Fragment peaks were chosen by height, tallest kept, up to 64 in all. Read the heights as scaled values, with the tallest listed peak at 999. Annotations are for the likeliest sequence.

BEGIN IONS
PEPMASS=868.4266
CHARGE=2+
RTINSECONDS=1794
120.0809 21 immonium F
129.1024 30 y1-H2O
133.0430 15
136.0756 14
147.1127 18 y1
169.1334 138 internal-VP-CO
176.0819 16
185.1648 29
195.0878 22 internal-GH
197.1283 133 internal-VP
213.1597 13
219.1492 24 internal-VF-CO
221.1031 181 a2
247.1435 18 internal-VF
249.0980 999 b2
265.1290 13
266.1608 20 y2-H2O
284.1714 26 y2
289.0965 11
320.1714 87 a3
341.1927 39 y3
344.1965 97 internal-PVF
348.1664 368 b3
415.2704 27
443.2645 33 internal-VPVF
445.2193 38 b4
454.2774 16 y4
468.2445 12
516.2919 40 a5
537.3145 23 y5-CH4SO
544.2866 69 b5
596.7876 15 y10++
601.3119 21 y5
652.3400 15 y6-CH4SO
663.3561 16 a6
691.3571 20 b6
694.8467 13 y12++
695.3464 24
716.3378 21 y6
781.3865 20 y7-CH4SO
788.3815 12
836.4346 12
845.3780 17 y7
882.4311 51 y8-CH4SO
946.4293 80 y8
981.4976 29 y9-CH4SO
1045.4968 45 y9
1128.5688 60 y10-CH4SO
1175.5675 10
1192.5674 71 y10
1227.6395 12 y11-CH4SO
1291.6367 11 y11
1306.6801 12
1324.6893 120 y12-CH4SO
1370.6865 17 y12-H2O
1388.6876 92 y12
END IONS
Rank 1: [Gln->pyro-Glu]-QHVPVFVTEDM[Oxidation]IGHK
Confidence in the match: 0.99
Next best: nothing close
PTMs: cyclisation to pyroglutamate on the N-terminus and oxidation on M11
Molecular formula: C78H118N20O23S
Matched intensity: 94%
Backbone bonds with an ion: 13 of 14
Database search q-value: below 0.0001
Protein's organism: Aliivibrio salmonicida
Measured neutral mass: 1734.839 Da

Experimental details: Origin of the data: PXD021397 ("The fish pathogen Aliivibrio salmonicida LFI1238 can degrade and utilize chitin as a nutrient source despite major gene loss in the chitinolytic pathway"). Species sampled: Aliivibrio salmonicida LFI1238. Conditions of this sample: strain: LFI1238; medium: minimal medium with 1% beta-chitin as sole carbon source; time: mid-exponential phase. Proteolysis: trypsin. Instrument = Q Exactive; fragmentation = HCD.